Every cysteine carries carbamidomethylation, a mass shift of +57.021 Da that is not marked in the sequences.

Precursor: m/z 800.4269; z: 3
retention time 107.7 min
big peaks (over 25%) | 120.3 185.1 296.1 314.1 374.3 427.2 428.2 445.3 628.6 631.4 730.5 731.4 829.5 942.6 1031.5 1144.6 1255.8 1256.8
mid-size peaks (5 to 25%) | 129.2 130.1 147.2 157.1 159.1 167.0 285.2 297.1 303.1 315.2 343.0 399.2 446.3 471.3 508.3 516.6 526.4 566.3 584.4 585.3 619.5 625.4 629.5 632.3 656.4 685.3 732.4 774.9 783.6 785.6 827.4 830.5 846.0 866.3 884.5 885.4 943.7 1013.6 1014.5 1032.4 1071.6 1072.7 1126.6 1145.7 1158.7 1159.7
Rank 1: ADGVQLADGGFIPSELVVWAAGVK - 99%
Theoretical neutral mass: 2398.2533 Da
Precursor mass error: +2.3 ppm
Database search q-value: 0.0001
Measured neutral mass: 2398.259 Da
Fragment annotation: 147.2 [y1], 303.1 [y3], 374.3 [y4], 445.3 [y5], 631.4 [y6], 730.5 [y7], 829.5 [y8], 942.6 [y9], 1071.6 [y10], 1158.7 [y11], 1255.8 [y12], 628.6 [y12^2+], 471.3 [b5], 584.4 [b6], 827.4 [b9], 884.5 [b10], 1031.5 [b11], 1144.6 [b12], 1013.6 [b20^2+], 130.1 [y1-17], 285.2 [y3-18], 619.5 [y12-18^2+], 566.3 [b6-18], 1126.6 [b12-18], 159.1 [imm(W)], 446.3 [y5 13C], 632.3 [y6 13C], 731.4 [y7 13C], 830.5 [y8 13C], 885.4 [b10 13C], 943.7 [y9 13C], 1032.4 [b11 13C], 1072.7 [y10 13C], 1145.7 [b12 13C]

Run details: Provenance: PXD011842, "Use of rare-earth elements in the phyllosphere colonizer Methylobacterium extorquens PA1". The sample derives from Methylorubrum extorquens PA1. The sample: strain: PA1; material: bacterial cells. Digestion enzyme: trypsin. MS instrument: Orbitrap Fusion | fragmentation: HCD. Fragments were measured at unit resolution, so match them within 0.5 m/z.